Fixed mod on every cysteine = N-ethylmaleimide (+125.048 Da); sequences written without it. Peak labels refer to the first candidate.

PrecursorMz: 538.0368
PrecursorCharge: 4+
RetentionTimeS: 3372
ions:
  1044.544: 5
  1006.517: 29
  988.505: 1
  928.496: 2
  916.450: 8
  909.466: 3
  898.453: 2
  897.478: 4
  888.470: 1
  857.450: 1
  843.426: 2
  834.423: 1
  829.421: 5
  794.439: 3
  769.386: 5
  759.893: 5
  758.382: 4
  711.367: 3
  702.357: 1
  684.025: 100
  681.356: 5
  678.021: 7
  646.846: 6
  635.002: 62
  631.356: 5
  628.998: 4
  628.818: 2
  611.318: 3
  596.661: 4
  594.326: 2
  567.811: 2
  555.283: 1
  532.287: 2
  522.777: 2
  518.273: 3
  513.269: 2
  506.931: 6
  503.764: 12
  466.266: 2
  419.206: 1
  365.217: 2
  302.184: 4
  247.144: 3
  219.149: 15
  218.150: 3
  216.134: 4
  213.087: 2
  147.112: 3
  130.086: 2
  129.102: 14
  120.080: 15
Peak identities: 147.112 [y1], 218.150 [y2], 365.217 [y3], 466.266 [y4], 594.326 [y5], 681.356 [y6], 794.439 [y7], 909.466 [y8], 1006.517 [y9], 503.764 [y9²⁺], 567.811 [y10²⁺], 646.846 [y12²⁺], 711.367 [y13²⁺], 759.893 [y14²⁺], 506.931 [y14³⁺], 596.661 [y16³⁺], 635.002 [y17³⁺], 684.025 [y18³⁺], 513.269 [y18⁴⁺], 247.144 [b2], 518.273 [b4], 631.356 [b5], 857.450 [b7], 928.496 [b8], 129.102 [y1-H2O], 130.086 [y1-NH3], 988.505 [y9-H2O], 702.357 [y13-H2O²⁺], 219.149 [a2], 213.087 [int. PD], 216.134 [int. SK], 419.206 [int. FDR], 532.287 [int. FDRL], 120.080 [imm. F]
Putative peptide: VFDRLPEASKPDLSQTFAK, probability 0.99
Molecular formula: C97H153N25O30
Matched intensity: 84%
Bonds covered: 18 of 18
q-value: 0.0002
Observed mass: 2148.118 Da
Order not fixed by the main ion series: none

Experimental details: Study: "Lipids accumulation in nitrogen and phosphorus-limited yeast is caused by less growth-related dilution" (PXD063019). The study's record names Yarrowia lipolytica and Rhodotorula toruloides. Conditions of this sample: strain: IFO0880; material: cells; method: label-free data-dependent acquisition, Orbitrap Fusion Lumos. Protein cleavage by trypsin. Fragmentation was done with HCD.